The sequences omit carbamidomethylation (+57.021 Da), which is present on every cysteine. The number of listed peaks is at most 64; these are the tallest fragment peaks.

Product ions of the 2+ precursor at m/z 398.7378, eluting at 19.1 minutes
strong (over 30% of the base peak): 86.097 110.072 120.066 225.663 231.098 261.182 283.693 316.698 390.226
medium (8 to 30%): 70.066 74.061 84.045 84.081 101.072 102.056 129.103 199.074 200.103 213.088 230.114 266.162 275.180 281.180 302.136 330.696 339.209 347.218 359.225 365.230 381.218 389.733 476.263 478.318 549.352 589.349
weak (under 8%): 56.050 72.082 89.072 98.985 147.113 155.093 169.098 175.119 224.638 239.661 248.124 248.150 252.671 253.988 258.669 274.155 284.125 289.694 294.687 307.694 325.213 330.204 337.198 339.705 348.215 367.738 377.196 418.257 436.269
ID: HKVIAQT
Confidence in the match: 98%
Mods: none
Formula: C35H61N11O10
Precursor error: +1.0 ppm
Share of listed intensity explained: 54%
Cleavages seen: 5 of 6
Protein match: Protein smoothened (smo, P91682)
Position in protein: 584-590
Observed mass: 795.461 Da
Termini: one end was not made by the enzyme
Residues the ladder does not order: H1-K2
Fragment annotation:
72.082 immonium V
74.061 immonium T
84.045 immonium Q-NH3
84.081 immonium K-NH3
86.097 immonium L/I
101.072 immonium Q
102.056 y1-H2O
110.072 immonium H
120.066 y1
200.103 int AQ
230.114 y2-H2O
231.098 y2-NH3
239.661 b4++
248.124 y2
248.150 b2-H2O
266.162 b2
275.180 b5++
302.136 y3-NH3
330.696 b6-NH3++
339.209 b6++
347.218 b3-H2O
365.230 b3
389.733 precursor-H2O++
390.226 precursor-NH3++
478.318 b4
549.352 b5

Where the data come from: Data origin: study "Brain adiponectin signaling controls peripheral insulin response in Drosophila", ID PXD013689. Source organism: Drosophila melanogaster. Sample conditions: material: whole larvae lysate; extract: anti-Myc immunoprecipitation. The sample was digested using trypsin. Spectra from Q Exactive.